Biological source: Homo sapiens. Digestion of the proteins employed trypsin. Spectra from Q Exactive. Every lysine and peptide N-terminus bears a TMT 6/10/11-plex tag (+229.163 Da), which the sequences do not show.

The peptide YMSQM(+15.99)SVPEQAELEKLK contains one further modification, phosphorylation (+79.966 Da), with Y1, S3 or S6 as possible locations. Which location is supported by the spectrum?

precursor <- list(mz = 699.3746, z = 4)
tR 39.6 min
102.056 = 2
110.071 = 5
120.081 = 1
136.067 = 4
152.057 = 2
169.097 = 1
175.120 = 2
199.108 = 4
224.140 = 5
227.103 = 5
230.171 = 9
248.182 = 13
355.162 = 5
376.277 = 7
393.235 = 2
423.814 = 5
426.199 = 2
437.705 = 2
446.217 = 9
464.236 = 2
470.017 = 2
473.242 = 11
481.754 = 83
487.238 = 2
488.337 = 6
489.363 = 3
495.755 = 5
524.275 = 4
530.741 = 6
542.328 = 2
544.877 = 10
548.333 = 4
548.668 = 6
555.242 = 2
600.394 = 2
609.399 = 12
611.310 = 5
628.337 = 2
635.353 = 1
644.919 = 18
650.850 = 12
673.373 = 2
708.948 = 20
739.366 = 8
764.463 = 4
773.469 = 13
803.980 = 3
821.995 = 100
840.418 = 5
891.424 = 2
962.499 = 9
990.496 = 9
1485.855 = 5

For b3 at 611.310 and b4 at 739.366, S6 gives a match and placement on S3 gives none. Looking at b2 at 524.275, b3 at 611.310 and b4 at 739.366, the match is with S6, not with Y1. It sits on S6: YMSQM(+15.99)S(+79.97)VPEQAELEKLK.

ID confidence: firm, 99%
Peak annotations: {"102.06": "immonium E", "199.11": "internal-PE-CO", "227.10": "internal-PE", "230.17": "whole tag", "355.16": "internal-PEQ", "376.28": "y1", "393.24": "b1", "423.81": "y3++", "426.20": "internal-PEQA", "488.34": "y4++", "489.36": "y2", "524.28": "b2", "544.88": "y5++", "548.33": "y10+++", "548.67": "y10+++ isotope", "555.24": "internal-PEQAE", "600.39": "y6-H2O++", "609.40": "y6++", "611.31": "b3", "644.92": "y7++", "708.95": "y8++", "739.37": "b4", "764.46": "y9-H2O++", "773.47": "y9++", "822.00": "y10++"}